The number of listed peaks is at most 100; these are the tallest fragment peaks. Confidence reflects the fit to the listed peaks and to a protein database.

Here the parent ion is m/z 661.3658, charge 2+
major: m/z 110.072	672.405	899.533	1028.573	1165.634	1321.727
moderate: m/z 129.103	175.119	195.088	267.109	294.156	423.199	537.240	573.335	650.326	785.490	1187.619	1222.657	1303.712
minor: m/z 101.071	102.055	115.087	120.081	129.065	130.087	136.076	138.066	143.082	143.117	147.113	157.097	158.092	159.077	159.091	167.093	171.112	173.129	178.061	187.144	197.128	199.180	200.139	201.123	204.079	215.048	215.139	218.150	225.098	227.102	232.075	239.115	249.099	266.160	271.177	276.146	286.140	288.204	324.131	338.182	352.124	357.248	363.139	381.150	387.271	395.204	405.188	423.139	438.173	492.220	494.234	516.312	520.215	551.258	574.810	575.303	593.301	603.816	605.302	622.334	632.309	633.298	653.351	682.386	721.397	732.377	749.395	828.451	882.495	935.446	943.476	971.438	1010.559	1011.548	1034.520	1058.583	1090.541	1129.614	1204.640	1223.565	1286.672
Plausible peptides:
1. VGHENLVGEVIR	0.99
Mods: none
Precursor mass error: +1.5 ppm
Backbone bonds with an ion: 11 of 11
Measured neutral mass: 1320.717 Da
Ions assigned:
immonium E: 102.055
immonium H: 110.072
a2: 129.103
b2: 157.097
y1-NH3: 158.092
int GH-CO: 167.093
y1: 175.119
int GH: 195.088
int HE-CO: 239.115
int HE-H2O: 249.099
a3: 266.160
int HE: 267.109
y2-NH3: 271.177
b3-H2O: 276.146
int VGE: 286.140
y2: 288.204
b3: 294.156
int GHE: 324.131
int HEN-H2O: 363.139
int HEN: 381.150
y3: 387.271
a4: 395.204
b4-H2O: 405.188
b4: 423.199
int GHEN: 438.173
int HENL: 494.234
y4: 516.312
b5-NH3: 520.215
b5: 537.240
y5: 573.335
y10-NH3 2+: 574.810
a6: 622.334
b6-H2O: 632.309
b6-NH3: 633.298
b6: 650.326
y6: 672.405
a7: 721.397
b7: 749.395
y7: 785.490
y8: 899.533
y9-H2O: 1010.559
y9-NH3: 1011.548
y9: 1028.573
b10: 1034.520
y10: 1165.634
y11-H2O: 1204.640
y11: 1222.657
precursor: 1321.727

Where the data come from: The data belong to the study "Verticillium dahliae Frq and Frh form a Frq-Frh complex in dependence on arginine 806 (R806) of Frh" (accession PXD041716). Species: Verticillium dahliae JR2. Cleavage enzyme: trypsin. For these measurements the instrument was Q Exactive HF. Multiply charged fragments may be listed at their singly charged m/z, since the data were charge-deconvoluted.